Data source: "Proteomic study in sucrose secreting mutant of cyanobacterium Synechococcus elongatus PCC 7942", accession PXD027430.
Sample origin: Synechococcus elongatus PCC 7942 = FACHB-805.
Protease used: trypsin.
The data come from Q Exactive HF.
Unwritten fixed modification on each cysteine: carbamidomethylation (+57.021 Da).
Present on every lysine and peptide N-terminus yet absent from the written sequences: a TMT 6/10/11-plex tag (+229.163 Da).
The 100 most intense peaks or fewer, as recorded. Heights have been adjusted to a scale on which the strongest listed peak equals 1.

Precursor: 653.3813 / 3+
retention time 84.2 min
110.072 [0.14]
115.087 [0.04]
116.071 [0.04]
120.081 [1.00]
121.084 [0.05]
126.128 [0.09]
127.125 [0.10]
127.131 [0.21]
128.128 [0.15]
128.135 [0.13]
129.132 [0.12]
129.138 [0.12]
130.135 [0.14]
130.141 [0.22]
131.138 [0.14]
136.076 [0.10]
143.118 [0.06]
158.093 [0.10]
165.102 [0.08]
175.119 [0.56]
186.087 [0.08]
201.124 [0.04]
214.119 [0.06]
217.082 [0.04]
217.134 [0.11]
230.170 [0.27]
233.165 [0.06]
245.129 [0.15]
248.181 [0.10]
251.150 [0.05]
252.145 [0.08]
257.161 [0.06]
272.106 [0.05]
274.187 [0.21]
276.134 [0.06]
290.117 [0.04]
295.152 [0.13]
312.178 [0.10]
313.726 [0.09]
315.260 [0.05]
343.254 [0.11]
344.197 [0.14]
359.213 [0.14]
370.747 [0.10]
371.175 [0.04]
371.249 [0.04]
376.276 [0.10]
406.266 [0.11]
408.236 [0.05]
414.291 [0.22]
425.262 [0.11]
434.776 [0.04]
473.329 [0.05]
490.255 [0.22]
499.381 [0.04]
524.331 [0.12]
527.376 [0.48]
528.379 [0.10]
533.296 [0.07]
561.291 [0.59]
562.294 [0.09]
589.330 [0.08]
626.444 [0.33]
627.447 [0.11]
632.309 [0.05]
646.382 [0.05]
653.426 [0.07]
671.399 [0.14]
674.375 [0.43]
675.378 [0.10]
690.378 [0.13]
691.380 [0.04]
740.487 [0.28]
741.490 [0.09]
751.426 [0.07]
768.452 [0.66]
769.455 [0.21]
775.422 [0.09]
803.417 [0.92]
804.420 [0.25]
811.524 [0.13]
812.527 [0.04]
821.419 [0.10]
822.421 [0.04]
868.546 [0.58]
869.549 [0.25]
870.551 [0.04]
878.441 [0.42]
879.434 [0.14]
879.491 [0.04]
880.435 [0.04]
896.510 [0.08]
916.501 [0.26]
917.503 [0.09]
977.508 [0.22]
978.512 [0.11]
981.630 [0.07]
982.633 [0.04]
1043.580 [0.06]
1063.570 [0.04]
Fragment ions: 175.119: y1 | 274.187: y2 | 589.330: y5 | 690.378: y6 | 821.419: y7 | 878.441: y8 | 977.508: y9 | 343.254: b1 | 414.291: b2 | 527.376: b3 | 626.444: b4 | 740.487: b5 | 811.524: b6 | 868.546: b7 | 981.630: b8 | 158.093: y1-NH3 | 257.161: y2-NH3 | 315.260: a1 | 499.381: a3 | 186.087: int(NA) | 201.124: int(TV) | 214.119: int(VN) | 217.082: int(SE) | 272.106: int(GMT-H2O) | 290.117: int(GMT) | 230.170: whole tag | 126.128: reporter ion | 127.125: reporter ion | 127.131: reporter ion | 128.128: reporter ion | 128.135: reporter ion | 129.132: reporter ion | 129.138: reporter ion | 130.135: reporter ion | 130.141: reporter ion | 131.138: reporter ion | 528.379: b3 M+1 | 627.447: b4 M+1 | 691.380: y6 M+1 | 741.490: b5 M+1 | 812.527: b6 M+1 | 822.421: y7 M+1 | 869.549: b7 M+1 | 870.551: b7 M+2 | 978.512: y9 M+1 | 982.633: b8 M+1
Best match: IALVNAGIVGMTVSEVR
Match probability: 0.99
Formula: C83[13C]4H153N22[15N]O25S
Calculated monoisotopic mass: 1957.1233 Da
Mass error: -0.6 ppm
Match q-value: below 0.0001
Neutral mass: 1957.122 Da
Order taken from the database: V13-E15